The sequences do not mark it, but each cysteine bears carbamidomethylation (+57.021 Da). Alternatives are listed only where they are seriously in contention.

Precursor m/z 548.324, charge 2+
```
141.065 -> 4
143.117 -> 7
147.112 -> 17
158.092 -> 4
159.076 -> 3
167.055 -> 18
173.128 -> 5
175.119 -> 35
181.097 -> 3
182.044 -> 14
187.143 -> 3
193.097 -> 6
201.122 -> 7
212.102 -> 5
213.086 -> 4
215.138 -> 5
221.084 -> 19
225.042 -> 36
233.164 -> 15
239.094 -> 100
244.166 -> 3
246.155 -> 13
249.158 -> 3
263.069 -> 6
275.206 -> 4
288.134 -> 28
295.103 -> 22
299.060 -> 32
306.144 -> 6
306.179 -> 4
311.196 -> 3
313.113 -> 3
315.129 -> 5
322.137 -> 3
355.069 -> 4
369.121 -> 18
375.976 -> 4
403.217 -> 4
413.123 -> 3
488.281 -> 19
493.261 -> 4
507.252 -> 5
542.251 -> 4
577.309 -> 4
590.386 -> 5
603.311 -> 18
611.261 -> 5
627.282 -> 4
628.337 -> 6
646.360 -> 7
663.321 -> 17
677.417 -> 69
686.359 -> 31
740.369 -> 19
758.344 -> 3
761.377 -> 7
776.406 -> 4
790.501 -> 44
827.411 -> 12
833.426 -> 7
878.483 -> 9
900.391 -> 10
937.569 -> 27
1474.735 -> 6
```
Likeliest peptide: GTFLSTTLKK - 99%
Mods: none; Theoretical neutral mass: 1094.6336 Da; Bonds covered: 6 of 9; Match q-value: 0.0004; Species: Homo sapiens
Annotated peaks: 677.417 [y6]; 790.501 [y7]; 288.134 [b3-H2O]; 937.569 [y8]; 147.112 [y1]; 306.144 [b3]; 590.386 [y5]; 275.206 [y2]; 403.217 [int. LSTT]; 141.065 [b2-H2O]; 159.076 [b2]

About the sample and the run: The biological source of the sample is Homo sapiens. Recorded for this sample: material: kidney glomeruli (laser-microdissected, FFPE biopsy); clinical group: control (time zero kidney transplant). Proteolysis: trypsin. Spectra were acquired on Q Exactive.